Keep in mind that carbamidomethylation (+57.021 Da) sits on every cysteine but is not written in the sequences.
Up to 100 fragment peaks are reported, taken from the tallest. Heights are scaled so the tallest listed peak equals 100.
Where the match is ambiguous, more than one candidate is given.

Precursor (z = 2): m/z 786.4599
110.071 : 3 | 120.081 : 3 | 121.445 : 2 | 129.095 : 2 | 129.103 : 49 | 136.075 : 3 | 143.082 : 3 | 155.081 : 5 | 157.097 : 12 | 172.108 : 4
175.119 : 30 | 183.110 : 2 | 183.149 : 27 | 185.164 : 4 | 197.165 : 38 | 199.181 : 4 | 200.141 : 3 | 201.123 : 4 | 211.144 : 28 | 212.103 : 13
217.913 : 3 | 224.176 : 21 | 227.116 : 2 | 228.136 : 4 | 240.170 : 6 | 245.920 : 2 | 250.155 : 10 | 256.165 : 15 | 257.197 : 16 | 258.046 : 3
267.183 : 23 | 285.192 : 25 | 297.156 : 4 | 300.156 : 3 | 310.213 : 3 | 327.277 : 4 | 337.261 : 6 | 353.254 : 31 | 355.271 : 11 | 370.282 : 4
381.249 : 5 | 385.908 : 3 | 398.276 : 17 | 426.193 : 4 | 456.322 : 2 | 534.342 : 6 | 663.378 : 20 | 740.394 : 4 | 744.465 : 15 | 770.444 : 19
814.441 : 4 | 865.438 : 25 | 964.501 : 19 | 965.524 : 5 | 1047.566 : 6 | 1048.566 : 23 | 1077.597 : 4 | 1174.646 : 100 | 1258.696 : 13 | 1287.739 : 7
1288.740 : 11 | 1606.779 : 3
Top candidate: [Carbamyl]-KLLPLVSDEVFIR
P(correct): 0.99
Modifications: carbamylation on the N-terminus | Precursor error: -1.9 ppm | Cleavages seen: 9 of 12 | Species: Homo sapiens
Fragment annotation: 120.081 imm F | 172.108 b1+ | 175.119 y1+ | 183.149 int LP-CO | 211.144 int LP | 257.197 a2+ | 267.183 b2-H2O+ | 285.192 b2+ | 310.213 int PLV | 370.282 a3+ | 381.249 b3-NH3+ | 398.276 b3+ | 534.342 y4+ | 663.378 y5+ | 865.438 y7+ | 964.501 y8+ | 1077.597 y9+ | 1174.646 y10+ | 1287.739 y11+

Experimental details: The specimen is from Homo sapiens. Recorded for this sample: material: lung tissue; clinical group: lung squamous cell carcinoma tumor; method: label-free LC-MS/MS, Q Exactive, basic reversed-phase fractionation; fraction: bRPLC fraction 12. Digestion of the proteins employed trypsin. For these spectra the fragmentation method was HCD.